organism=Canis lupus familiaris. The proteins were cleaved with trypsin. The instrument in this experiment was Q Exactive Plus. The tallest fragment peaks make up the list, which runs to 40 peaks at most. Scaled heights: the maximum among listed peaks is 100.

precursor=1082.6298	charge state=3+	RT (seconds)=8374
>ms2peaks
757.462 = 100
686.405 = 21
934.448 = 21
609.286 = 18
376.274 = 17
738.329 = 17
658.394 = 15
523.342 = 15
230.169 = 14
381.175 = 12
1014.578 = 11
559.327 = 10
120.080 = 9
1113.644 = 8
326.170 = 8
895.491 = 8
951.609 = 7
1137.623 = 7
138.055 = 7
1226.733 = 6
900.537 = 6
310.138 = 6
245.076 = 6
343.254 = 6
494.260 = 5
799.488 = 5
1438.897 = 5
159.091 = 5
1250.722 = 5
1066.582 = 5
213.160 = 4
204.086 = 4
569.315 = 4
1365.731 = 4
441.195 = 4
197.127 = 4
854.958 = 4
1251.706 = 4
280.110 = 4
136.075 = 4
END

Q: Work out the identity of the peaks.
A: 376.274 y1, 523.342 y2, 686.405 y3, 799.488 y4, 900.537 y5, 1014.578 y6, 1113.644 y7, 1226.733 y8, 343.254 b1, 559.327 b3, 658.394 b4, 757.462 b5, 1137.623 b9, 1250.722 b10, 1365.731 b11, 197.127 internal VP, 213.160 internal VL, 245.076 internal DE, 310.138 internal PPD, 381.175 internal PPDA, 494.260 internal PPDAI, 609.286 internal PPDAID, 120.080 imm(F), 136.075 imm(Y), 230.169 whole tag

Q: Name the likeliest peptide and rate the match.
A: [+229.1629]-ITDVVPPDAIDELTVLVLVNTIYFK[+229.1629] [firm, 99%]

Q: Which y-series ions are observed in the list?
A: y1, y2, y3, y4, y5, y6, y7 and y8.

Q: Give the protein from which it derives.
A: Antithrombin-III (A0A8C0M2D1), residues 1387 to 1411 (other genes whose proteins hold it: 2).

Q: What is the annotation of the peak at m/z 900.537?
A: The ion at m/z 900.537 is y5, corresponding to the last 5 residues (TIYFK), charge 1+.